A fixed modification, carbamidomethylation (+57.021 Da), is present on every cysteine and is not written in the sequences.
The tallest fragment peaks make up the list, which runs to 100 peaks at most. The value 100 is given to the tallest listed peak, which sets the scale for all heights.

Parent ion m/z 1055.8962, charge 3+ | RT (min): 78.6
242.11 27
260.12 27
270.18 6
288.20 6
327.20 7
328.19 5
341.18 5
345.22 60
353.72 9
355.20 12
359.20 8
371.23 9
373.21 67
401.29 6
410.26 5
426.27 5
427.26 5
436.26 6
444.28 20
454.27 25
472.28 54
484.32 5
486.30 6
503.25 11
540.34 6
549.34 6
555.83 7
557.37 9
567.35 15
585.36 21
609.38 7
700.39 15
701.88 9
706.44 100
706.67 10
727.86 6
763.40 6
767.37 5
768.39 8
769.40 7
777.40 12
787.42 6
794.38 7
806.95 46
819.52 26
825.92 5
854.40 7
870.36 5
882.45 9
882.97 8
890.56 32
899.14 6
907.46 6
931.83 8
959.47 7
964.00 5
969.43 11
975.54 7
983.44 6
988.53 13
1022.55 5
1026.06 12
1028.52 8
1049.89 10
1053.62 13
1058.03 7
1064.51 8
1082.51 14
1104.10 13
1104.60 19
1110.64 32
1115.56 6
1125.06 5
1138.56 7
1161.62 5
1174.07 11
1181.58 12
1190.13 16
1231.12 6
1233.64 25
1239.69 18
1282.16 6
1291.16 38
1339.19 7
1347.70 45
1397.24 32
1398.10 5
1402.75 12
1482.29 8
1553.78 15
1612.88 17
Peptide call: TTGIVLDSGDGVTHTVPIYEGYALPHAILR (prob. 99%)
PTMs: none
Calculated monoisotopic mass: 3164.6506 Da
Intensity explained: 80%
Cleavages seen: 24 of 29
Order taken from the database: G11-V12, H14-T15, H26-A27, L29-R30
Assignments:
ion	m/z
b3-H2O	242.11
b3	260.12
internal-GIV	270.18
y2	288.20
internal-VLD	328.19
a4	345.22
y6²⁺	353.72
b4-H2O	355.20
internal-TGIV	371.23
b4	373.21
y3	401.29
y7²⁺	410.26
a5	444.28
b5-H2O	454.27
b5	472.28
internal-PIYE	503.25
y10²⁺	555.83
a6	557.37
b6-H2O	567.35
b6	585.36
y5	609.38
b7	700.39
y12²⁺	701.88
y6	706.44
b15²⁺	727.86
b16-H2O²⁺	768.39
b8-H2O	769.40
b16²⁺	777.40
b8	787.42
y14²⁺	806.95
y7	819.52
b17²⁺	825.92
y8	890.56
b10	959.47
b19²⁺	964.00
y17²⁺	975.54
y28³⁺	988.53
y18²⁺	1026.06
b20²⁺	1028.52
precursor-H2O³⁺	1049.89
y9	1053.62
y20²⁺	1104.10
y20²⁺ 13C	1104.60
y10	1110.64
b12	1115.56
b22²⁺	1138.56
y21²⁺	1161.62
b23²⁺	1174.07
y22²⁺	1190.13
y23²⁺	1233.64
y11	1239.69
y24-H2O²⁺	1282.16
y24²⁺	1291.16
y25-NH3²⁺	1339.19
y26²⁺	1397.24
y12	1402.75
y28²⁺	1482.29
b16	1553.78
y14	1612.88

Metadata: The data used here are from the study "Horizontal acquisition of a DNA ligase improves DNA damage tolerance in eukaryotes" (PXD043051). The sample analysed here came from Adineta vaga. Conditions of this sample: material: whole animal soluble protein extract. The protease here was trypsin. The experiment used timsTOF Pro as its mass spectrometer.